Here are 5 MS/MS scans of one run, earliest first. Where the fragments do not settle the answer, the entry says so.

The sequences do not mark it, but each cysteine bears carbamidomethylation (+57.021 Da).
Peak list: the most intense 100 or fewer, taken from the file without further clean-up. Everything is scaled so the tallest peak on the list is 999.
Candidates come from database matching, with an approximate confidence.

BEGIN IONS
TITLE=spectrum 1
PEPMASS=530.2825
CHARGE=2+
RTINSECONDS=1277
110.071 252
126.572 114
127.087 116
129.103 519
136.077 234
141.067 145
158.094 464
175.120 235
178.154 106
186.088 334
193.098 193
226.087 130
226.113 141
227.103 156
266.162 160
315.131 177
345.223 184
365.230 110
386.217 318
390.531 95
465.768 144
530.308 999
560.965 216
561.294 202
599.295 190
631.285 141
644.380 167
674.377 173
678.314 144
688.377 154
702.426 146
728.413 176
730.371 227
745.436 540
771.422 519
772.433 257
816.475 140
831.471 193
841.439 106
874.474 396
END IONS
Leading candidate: NAETQK[Carbamyl]GIR (0.85)
Calculated monoisotopic mass: 1058.5469 Da; Share of listed intensity explained: 28%; Backbone bonds with an ion: 5 of 8; Order taken from the database: N1-A2, Q5-K6, G7-I8
Peaks accounted for: 158.09 a2 | 175.12 y1 | 186.09 b2 | 315.13 b3 | 345.22 y3 | 644.38 y5 | 728.41 y6-NH3 | 745.44 y6 | 874.47 y7

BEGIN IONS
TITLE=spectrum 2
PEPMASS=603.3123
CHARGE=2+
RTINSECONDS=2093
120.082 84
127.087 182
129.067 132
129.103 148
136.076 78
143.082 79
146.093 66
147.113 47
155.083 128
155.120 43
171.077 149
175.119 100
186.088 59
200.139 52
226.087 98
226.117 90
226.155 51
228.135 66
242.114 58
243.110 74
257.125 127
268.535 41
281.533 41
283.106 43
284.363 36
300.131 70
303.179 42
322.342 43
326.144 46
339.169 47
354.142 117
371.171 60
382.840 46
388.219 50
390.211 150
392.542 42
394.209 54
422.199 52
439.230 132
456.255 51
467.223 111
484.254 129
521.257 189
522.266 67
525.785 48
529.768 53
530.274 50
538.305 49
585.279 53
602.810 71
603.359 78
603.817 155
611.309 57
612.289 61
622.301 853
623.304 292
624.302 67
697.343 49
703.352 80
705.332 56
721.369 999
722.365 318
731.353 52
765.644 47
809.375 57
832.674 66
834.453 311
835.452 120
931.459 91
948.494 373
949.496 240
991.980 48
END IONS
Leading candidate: AGQNLVTMSQR as its M+1 isotope (0.99)
Calculated monoisotopic mass: 1203.6030 Da; Share of listed intensity explained: 59%; Backbone bonds with an ion: 9 of 10; Order taken from the database: A1-G2
Peaks accounted for: 129.07 b2 | 175.12 y1 | 186.09 int(GQ) | 200.14 int(NL-CO) | 228.14 int(NL) | 243.11 int(QN) | 257.13 b3 | 300.13 int(GQN) | 303.18 y2 | 354.14 b4-NH3 | 371.17 b4 | 390.21 y3 | 456.26 a5 | 467.22 b5-NH3 | 484.25 b5 | 521.26 y4 | 602.81 p++ | 622.30 y5 | 623.30 y5 isotope | 703.35 y6-H2O | 721.37 y6 | 834.45 y7 | 835.45 y7 isotope | 931.46 y8-NH3 | 948.49 y8 | 949.50 y8 isotope

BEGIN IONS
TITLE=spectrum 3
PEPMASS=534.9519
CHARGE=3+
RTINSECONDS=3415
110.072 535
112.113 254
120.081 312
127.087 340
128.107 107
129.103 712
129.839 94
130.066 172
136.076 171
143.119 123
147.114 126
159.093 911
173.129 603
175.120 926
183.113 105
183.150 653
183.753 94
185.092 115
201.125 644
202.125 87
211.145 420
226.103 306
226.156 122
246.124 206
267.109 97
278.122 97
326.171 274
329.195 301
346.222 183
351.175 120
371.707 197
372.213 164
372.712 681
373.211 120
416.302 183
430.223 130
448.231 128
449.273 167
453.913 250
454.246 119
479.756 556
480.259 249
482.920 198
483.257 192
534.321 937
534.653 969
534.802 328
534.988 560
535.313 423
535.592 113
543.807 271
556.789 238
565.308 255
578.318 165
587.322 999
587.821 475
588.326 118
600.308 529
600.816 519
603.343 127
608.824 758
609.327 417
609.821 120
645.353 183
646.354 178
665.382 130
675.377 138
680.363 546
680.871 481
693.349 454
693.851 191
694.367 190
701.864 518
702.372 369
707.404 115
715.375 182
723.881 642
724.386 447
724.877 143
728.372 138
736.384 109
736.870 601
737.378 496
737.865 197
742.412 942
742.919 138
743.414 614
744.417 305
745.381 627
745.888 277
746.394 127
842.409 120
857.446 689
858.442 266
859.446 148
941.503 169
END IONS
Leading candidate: ISWSK[Carbamyl]VDANIRDR (0.85)
Calculated monoisotopic mass: 1601.8274 Da; Share of listed intensity explained: 36%; Backbone bonds with an ion: 8 of 12; Order taken from the database: A8-D12
Peaks accounted for: 159.09 Imm-W | 173.13 a2 | 175.12 y1 | 183.11 b2-H2O | 201.13 b2 | 372.71 b6++ | 373.21 b6++ isotope | 430.22 b7++ | 479.76 y8++ | 480.26 y8++ isotope | 556.79 y9-NH3++ | 565.31 y9++ | 600.31 y10-NH3++ | 600.82 y10-NH3++ isotope | 608.82 y10++ | 609.33 y10++ isotope | 693.35 y11-NH3++ | 693.85 y11-NH3++ isotope | 701.86 y11++ | 702.37 y11++ isotope | 736.38 y12-H2O++ | 736.87 y12-NH3++ | 737.38 y12-NH3++ isotope | 745.38 y12++ | 745.89 y12++ isotope | 746.39 y12++ 2nd isotope | 842.41 b7-NH3

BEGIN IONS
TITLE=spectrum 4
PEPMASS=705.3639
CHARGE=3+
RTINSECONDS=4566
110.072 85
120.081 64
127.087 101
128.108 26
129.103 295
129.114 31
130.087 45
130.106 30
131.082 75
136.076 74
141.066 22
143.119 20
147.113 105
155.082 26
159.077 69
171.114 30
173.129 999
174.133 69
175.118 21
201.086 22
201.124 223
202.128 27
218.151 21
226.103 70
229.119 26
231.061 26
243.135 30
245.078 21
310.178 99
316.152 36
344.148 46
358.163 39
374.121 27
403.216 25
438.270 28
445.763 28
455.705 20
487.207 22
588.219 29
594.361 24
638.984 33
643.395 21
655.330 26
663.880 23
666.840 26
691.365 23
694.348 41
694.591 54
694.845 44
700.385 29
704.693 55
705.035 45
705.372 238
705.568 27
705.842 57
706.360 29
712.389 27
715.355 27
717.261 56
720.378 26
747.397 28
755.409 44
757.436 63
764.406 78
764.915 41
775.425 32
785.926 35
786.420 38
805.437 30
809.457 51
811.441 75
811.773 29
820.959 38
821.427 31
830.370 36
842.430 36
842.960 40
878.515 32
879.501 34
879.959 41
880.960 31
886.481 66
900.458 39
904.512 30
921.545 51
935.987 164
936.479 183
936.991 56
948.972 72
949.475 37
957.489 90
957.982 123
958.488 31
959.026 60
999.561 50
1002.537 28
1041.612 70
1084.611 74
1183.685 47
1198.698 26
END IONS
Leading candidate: SIDDLEDELYAQKLK[Carbamyl]YK (0.50); SIDDLEDELYAQK[Carbamyl]LKYK (0.35)
The site of the modification is ambiguous.
Peaks accounted for, assuming the first: 129.10 y1-H2O | 130.09 y1-NH3 | 130.11 y1-H2O isotope | 136.08 Imm-Y | 147.11 y1 | 173.13 a2 | 174.13 a2 isotope | 201.12 b2 | 202.13 b2 isotope | 310.18 y2 | 316.15 b3 | 344.15 int(IDD) | 358.16 int(DLE) | 374.12 int(EDE) | 487.21 int(LEDE) | 594.36 y4 | 663.88 y10++ | 712.39 y11-H2O++ | 785.93 y12++ | 904.51 y7-NH3 | 921.55 y7 | 948.97 y15-NH3++ | 949.48 y15-NH3++ isotope | 957.49 y15++ | 1084.61 y8

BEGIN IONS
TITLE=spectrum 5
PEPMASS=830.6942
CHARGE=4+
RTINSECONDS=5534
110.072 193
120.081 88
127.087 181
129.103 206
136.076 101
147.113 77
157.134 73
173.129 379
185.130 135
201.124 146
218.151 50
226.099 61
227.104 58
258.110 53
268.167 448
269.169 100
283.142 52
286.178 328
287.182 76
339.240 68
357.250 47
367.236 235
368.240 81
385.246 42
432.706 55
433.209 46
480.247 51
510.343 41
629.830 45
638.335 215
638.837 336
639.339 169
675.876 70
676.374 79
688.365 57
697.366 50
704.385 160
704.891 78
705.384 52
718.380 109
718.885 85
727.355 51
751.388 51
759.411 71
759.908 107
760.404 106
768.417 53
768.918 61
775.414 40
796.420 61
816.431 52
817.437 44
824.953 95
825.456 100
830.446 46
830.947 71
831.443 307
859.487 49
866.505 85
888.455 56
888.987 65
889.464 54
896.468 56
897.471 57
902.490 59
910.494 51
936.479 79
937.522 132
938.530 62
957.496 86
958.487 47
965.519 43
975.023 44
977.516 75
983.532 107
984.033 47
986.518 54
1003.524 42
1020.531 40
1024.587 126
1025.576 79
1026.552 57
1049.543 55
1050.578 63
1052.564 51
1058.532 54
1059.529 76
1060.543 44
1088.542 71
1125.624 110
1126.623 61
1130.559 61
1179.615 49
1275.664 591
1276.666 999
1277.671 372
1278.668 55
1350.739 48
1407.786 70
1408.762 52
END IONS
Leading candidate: SIEQLEKEMLNGQK[Carbamyl]LQGPQTSAELNHILK (0.85)
Calculated monoisotopic mass: 3318.7242 Da; Share of listed intensity explained: 29%; Backbone bonds with an ion: 13 of 28; Order taken from the database: S1-I2, E3-E8, L10-Q13, P18-Q19, S21-A22, E23-N25, H26-L28
Peaks accounted for: 110.07 Imm-H | 129.10 y1-H2O | 147.11 y1 | 173.13 a2 | 201.12 b2 | 283.14 int(QGP) | 510.34 y4 | 638.34 b16+++ | 675.88 y12++ | 676.37 y12++ isotope | 704.39 y13++ | 704.89 y13++ isotope | 759.41 y14-H2O++ | 759.91 y14-NH3++ | 760.40 y14-NH3++ isotope | 768.42 y14++ | 768.92 y14++ isotope | 816.43 y15-NH3++ | 824.95 y15++ | 825.46 y15++ isotope | 866.51 y7 | 910.49 y16++ | 957.50 b8 | 965.52 y17-H2O++ | 1024.59 y9 | 1058.53 b28+++ | 1060.54 a9 | 1088.54 b9 | 1125.62 y10 | 1126.62 y10 isotope | 1350.74 y12 | 1407.79 y13

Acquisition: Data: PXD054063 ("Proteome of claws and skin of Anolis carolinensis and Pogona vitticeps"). Species listed for the study: Anolis carolinensis and Pogona vitticeps. Sample details: material: back skin. Protease used: trypsin. Mass spectrometer: Orbitrap Exploris 480. Fragmentation method: HCD.